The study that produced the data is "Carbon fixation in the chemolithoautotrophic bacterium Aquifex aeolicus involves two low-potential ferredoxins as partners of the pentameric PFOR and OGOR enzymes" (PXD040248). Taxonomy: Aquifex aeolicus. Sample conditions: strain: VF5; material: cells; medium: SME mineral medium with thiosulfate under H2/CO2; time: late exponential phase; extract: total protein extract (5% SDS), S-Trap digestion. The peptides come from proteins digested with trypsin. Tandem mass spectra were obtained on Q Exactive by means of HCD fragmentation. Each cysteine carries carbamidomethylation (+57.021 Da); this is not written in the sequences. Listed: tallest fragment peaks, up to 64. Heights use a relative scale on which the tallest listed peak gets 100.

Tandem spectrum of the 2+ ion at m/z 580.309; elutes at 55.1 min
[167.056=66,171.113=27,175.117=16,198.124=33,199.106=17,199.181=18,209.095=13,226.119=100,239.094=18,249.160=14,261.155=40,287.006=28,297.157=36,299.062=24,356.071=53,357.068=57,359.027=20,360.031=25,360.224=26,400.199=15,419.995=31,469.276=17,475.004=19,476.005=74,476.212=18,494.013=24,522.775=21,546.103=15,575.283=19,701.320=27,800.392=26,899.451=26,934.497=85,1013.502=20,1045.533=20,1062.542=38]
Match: PQAFEQVVNK 0.99
Modified residues: none
Cleavages seen: 6 of 9
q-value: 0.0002
Organism: Aquifex aeolicus
Neutral mass: 1158.603 Da
Termini: one end was not made by the enzyme
What each peak is: [(226.12, "b2"), (934.50, "y8"), (261.16, "y2"), (297.16, "b3"), (198.12, "a2"), (701.32, "b6"), (360.22, "y3"), (899.45, "b8"), (800.39, "b7"), (522.78, "y9-H2O++"), (1045.53, "y9-NH3"), (1013.50, "b9"), (476.21, "QAFE internal"), (209.10, "b2-NH3")]